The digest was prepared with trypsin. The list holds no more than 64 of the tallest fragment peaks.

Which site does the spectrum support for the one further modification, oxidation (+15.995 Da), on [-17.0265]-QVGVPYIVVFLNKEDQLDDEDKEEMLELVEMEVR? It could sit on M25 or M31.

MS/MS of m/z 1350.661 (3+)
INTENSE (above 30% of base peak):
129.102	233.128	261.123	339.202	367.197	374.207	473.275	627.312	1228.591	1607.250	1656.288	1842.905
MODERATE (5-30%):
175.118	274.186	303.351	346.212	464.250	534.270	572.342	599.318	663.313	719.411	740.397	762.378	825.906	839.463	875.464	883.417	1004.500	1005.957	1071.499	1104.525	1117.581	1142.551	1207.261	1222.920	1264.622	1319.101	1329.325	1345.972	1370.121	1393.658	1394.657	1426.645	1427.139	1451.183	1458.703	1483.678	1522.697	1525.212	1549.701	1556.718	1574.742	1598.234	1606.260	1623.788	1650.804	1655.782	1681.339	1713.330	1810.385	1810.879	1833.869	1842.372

Assigned site M25: [-17.0265]-QVGVPYIVVFLNKEDQLDDEDKEEM[+15.9949]LELVEMEVR. For y4 at 534.270, y5 at 663.313 and y7 at 875.464, M25 gives a match and placement on M31 gives none.

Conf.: 99%
Peak annotations:
175.118 y1
274.186 y2
534.270 y4
663.313 y5
762.378 y6
875.464 y7
1004.500 y8
1117.581 y9
1264.622 y10
1393.658 y11
1522.697 y12
1650.804 y13
825.906 y13²⁺
883.417 y14²⁺
1426.645 y23²⁺
1556.718 y25²⁺
1606.260 y26²⁺
1655.782 y27²⁺
1842.372 y30²⁺
367.197 b4
464.250 b5
627.312 b6
740.397 b7
839.463 b8
1458.703 y12-CH4SO
1623.788 y27-CH4SO²⁺
1810.385 y30-CH4SO²⁺
1833.869 y30-NH3²⁺
339.202 a4
599.318 a6
1329.325 precursor-CH4SO³⁺
346.212 internal VVF
374.207 internal PYI
473.275 internal VPYI
572.342 internal PYIVV
719.411 internal PYIVVF
1427.139 y23²⁺ M+1
1656.288 y27²⁺ M+1
1810.879 y30-CH4SO²⁺ M+1